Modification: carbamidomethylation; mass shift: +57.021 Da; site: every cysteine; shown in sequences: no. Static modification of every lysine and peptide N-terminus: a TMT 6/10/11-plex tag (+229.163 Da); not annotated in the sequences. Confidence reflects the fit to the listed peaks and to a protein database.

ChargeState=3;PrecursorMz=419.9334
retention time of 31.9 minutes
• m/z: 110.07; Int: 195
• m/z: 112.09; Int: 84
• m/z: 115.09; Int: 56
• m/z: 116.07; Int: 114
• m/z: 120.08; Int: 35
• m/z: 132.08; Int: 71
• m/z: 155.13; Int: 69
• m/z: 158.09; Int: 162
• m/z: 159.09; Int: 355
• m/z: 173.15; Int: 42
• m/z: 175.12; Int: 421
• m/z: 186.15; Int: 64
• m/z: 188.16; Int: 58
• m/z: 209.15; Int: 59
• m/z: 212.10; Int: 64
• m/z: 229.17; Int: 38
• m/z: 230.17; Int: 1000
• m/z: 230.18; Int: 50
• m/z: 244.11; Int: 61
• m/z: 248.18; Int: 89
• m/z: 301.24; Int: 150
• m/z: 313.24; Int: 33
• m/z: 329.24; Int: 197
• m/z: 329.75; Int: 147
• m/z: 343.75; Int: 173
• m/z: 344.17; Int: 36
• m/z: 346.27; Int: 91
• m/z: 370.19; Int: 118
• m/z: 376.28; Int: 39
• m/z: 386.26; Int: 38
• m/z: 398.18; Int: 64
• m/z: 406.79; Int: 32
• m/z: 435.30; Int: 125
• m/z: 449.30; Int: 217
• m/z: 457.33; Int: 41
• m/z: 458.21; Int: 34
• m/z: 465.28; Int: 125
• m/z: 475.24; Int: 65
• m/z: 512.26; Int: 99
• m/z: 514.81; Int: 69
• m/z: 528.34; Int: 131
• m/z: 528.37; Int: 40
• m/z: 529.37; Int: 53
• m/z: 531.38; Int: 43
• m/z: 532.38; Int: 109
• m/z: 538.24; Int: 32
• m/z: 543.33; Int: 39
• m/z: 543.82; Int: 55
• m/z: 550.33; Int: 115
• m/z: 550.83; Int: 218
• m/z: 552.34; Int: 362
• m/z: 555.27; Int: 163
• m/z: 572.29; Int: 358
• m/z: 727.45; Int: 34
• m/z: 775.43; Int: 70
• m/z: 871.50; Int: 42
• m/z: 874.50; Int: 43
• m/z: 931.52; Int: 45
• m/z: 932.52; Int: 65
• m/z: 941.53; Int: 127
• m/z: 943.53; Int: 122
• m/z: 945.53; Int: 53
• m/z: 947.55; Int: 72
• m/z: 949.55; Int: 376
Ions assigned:
- 175.12: y(1)
- 475.24: y(4)
- 572.29: y(5)
- 465.28: y(6)++
- 329.24: b(1)
- 343.75: b(2)++
- 449.30: b(5)++
- 158.09: y(1)-NH3
- 344.17: y(2)-NH3
- 458.21: y(4)-NH3
- 555.27: y(5)-NH3
- 301.24: a(1)
- 212.10: internal PGG
- 398.18: internal PGGW
- 112.09: immonium R-NH3
- 159.09: immonium W
- 230.17: intact tag
Top candidate: VKPGGWR
Probability: 99%
Modifications: only the fixed ones | Elemental formula: C53[13C]8H98N14[15N]2O12 | Monoisotopic mass: 1256.7759 Da | Error: +1.9 ppm | Share of listed intensity explained: 47% | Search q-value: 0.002

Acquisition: Source species: Homo sapiens. The sample: run type: fraction series; material: cells; fraction: 8. Digestion was done with trypsin. MS2 spectra: HCD, acquired on Q Exactive HF.